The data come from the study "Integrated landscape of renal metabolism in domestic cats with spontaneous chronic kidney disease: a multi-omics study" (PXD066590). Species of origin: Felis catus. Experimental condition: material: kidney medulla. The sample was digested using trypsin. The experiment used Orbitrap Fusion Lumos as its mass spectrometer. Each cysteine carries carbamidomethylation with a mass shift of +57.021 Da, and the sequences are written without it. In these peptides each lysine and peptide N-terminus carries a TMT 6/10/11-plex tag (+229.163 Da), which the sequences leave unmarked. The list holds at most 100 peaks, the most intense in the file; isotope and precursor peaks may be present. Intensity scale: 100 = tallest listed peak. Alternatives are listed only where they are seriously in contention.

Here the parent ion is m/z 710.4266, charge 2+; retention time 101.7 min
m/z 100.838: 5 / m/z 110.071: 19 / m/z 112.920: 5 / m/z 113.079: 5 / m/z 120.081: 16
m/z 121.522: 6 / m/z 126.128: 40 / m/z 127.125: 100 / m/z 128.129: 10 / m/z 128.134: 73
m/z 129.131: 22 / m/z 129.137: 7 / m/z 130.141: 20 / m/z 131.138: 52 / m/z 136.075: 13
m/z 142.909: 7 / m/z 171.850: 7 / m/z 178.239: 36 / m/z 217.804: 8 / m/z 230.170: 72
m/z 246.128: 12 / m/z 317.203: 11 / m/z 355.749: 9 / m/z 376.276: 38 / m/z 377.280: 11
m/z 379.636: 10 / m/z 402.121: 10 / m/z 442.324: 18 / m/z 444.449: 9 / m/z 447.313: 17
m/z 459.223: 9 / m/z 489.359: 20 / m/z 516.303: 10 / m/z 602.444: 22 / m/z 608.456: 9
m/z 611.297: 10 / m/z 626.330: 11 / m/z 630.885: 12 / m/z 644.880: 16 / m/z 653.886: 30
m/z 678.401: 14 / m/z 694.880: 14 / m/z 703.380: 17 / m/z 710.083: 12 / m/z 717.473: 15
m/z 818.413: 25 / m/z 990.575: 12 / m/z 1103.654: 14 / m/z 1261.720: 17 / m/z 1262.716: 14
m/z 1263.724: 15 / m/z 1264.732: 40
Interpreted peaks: 126.128: reporter, 127.125: reporter, 128.129: reporter, 128.134: reporter, 129.131: reporter, 129.137: reporter, 130.141: reporter, 131.138: reporter, 230.170: tag ion, 317.203: b1, 489.359: y2, 602.444: y3, 644.880: b8 2+, 703.380: b5, 717.473: y4, 818.413: b6, 990.575: y7, 1103.654: y8
Peptide call: SLASN(deam)DLKL, 98%
Mods: deamidation on N5
Calculated monoisotopic mass: 1418.8386 Da
Precursor error: +0.0 ppm
Bond coverage: 6 of 8
Species: Felis catus
Neutral mass: 1418.839 Da
Residues whose order the peaks leave open: A3-N5